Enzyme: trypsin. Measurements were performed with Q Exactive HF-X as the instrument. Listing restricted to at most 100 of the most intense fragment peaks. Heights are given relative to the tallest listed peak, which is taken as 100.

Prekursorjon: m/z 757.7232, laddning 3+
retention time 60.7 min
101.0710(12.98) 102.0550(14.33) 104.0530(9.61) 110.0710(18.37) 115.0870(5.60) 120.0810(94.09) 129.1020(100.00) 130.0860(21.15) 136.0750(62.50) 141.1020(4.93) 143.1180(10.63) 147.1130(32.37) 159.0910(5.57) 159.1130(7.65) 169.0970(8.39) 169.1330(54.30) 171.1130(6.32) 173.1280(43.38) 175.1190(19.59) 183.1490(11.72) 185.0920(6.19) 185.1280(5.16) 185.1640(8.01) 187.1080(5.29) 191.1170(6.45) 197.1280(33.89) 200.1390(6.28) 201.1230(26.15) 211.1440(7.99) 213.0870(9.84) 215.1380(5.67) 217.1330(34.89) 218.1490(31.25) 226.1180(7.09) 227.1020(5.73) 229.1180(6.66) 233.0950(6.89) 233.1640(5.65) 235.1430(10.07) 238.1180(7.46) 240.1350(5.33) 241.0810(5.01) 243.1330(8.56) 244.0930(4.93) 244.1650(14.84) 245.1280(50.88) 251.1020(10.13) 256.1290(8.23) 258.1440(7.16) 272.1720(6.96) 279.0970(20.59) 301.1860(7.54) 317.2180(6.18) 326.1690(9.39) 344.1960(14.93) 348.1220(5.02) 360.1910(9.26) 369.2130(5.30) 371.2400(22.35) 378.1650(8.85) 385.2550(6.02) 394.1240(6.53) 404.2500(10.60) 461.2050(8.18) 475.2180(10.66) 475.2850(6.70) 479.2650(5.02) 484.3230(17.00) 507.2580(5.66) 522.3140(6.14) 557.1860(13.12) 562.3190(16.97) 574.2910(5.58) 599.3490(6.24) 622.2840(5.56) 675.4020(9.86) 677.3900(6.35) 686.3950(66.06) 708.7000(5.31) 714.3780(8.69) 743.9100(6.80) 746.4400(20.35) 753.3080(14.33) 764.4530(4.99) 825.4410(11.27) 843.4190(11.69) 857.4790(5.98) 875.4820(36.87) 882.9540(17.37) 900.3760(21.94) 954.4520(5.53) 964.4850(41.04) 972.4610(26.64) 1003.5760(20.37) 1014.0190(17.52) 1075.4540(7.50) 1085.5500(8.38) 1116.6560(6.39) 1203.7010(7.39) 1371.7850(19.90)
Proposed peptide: FPVYDYDPASLKEALSASVAK, high
Mods: none | Error: +0.3 ppm | Share of listed intensity explained: 74% | Backbone bonds with an ion: 19 of 20 | Measured neutral mass: 2270.148 Da
Labelled peaks: [(147.1130, "y1"), (218.1490, "y2"), (317.2180, "y3"), (159.1130, "y3^2+"), (404.2500, "y4"), (475.2850, "y5"), (562.3190, "y6"), (675.4020, "y7"), (746.4400, "y8"), (875.4820, "y9"), (1003.5760, "y10"), (1116.6560, "y11"), (1203.7010, "y12"), (1371.7850, "y14"), (686.3950, "y14^2+"), (743.9100, "y15^2+"), (825.4410, "y16^2+"), (882.9540, "y17^2+"), (964.4850, "y18^2+"), (1014.0190, "y19^2+"), (708.7000, "y20^3+"), (245.1280, "b2"), (344.1960, "b3"), (507.2580, "b4"), (622.2840, "b5"), (900.3760, "b7"), (129.1020, "y1-H2O"), (130.0860, "y1-NH3"), (200.1390, "y2-H2O"), (201.1230, "y2-NH3"), (857.4790, "y9-H2O"), (677.3900, "y14-H2O^2+"), (217.1330, "a2"), (479.2650, "a4"), (141.1020, "int(PA-CO)"), (143.1180, "int(VA-CO)"), (169.0970, "int(PA)"), (169.1330, "int(PV-CO)"), (171.1130, "int(VA)"), (185.0920, "int(DP-CO)"), (185.1280, "int(AL)"), (187.1080, "int(SV)"), (197.1280, "int(PV)"), (213.0870, "int(DP)"), (238.1180, "int(PAS-H2O)"), (240.1350, "int(KE-H2O)"), (251.1020, "int(YD-CO)"), (256.1290, "int(PAS)"), (258.1440, "int(KE)"), (279.0970, "int(YD)"), (360.1910, "int(PVY)"), (369.2130, "int(PASL)"), (378.1650, "int(VYD)"), (394.1240, "int(DYD)"), (475.2180, "int(PVYD)"), (557.1860, "int(YDYD)"), (753.3080, "int(PVYDYD)"), (102.0550, "immonium E"), (120.0810, "immonium F"), (136.0750, "immonium Y")]